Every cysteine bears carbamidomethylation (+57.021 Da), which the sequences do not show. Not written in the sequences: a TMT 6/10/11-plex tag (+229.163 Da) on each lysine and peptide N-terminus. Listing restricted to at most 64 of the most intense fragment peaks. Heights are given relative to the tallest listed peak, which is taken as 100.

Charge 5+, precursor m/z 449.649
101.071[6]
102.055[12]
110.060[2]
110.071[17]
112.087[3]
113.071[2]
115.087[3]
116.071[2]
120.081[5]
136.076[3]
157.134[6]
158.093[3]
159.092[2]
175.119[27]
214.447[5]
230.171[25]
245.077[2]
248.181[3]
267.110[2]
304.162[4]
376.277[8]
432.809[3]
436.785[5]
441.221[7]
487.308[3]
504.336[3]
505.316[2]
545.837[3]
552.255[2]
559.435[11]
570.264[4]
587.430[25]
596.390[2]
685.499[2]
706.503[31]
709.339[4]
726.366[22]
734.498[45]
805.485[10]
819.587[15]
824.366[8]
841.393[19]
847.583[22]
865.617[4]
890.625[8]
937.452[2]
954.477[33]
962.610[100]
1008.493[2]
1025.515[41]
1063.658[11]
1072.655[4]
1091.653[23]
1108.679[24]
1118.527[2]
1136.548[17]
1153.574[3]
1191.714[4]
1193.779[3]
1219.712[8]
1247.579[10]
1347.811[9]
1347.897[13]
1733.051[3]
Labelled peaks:
175.12 → y1
304.16 → y2
441.22 → y3
570.26 → y4
726.37 → y5
841.39 → y6
954.48 → y7
1025.52 → y8
1153.57 → y9
587.43 → b1
734.50 → b2
847.58 → b3
962.61 → b4
1091.65 → b5
1219.71 → b6
158.09 → y1-17
552.26 → y4-18
709.34 → y5-17
824.37 → y6-17
937.45 → y7-17
1008.49 → y8-17
1136.55 → y9-17
559.44 → a1
706.50 → a2
819.59 → a3
1063.66 → a5
1191.71 → a6
245.08 → DE internal
267.11 → EH internal
101.07 → imm(Q)
102.06 → imm(E)
110.07 → imm(H)
112.09 → imm(R-17)
120.08 → imm(F)
230.17 → intact tag
Ranking:
1. KFLDEQAIDREHER (prob. 0.99)
Calculated monoisotopic mass: 2243.2064 Da; Matched intensity: 79%; Backbone bonds with an ion: 13 of 13; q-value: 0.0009; Organism: Homo sapiens; Measured neutral mass: 2243.209 Da; Residues whose order the peaks leave open: none

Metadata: The analysed material came from Homo sapiens. Proteolytic enzyme: trypsin. Acquisition was done on Q Exactive HF-X. Fragments with a clear isotope pattern were recalculated as singly charged ions.